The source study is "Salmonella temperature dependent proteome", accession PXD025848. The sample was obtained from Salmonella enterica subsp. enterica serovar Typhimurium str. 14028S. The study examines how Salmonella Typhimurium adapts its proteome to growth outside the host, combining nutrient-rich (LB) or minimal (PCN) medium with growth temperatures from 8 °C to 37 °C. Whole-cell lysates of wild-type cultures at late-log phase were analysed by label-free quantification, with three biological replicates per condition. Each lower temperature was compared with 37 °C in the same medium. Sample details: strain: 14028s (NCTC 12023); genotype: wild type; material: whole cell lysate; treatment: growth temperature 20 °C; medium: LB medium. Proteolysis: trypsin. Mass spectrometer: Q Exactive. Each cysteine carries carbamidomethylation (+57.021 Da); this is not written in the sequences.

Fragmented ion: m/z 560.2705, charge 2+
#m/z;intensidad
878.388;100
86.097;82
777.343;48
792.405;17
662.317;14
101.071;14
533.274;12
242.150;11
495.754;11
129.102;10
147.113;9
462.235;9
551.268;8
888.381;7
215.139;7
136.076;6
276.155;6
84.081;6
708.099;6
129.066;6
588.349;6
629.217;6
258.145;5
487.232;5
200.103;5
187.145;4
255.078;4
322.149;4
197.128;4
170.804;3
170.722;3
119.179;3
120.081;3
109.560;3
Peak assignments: [(147.113, "y1"), (276.155, "y2"), (462.235, "y3"), (533.274, "y4"), (662.317, "y5"), (777.343, "y6"), (878.388, "y7"), (129.066, "b2"), (242.150, "b3"), (129.102, "y1-H2O"), (258.145, "y2-H2O"), (487.232, "y8-H2O(2+)"), (101.071, "a2"), (551.268, "p-H2O(2+)"), (187.145, "int LT-CO"), (197.128, "int LT-H2O"), (215.139, "int LT"), (84.081, "imm. K-NH3"), (86.097, "imm. L/I")]
Candidate peptides:
- GALTDEAWEK (0.99)
Mods: none; Elemental formula: C49H74N12O18; Theoretical neutral mass: 1118.5244 Da; Share of listed intensity explained: 80%; Cleavages seen: 8 of 9; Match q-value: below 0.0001; Measured neutral mass: 1118.526 Da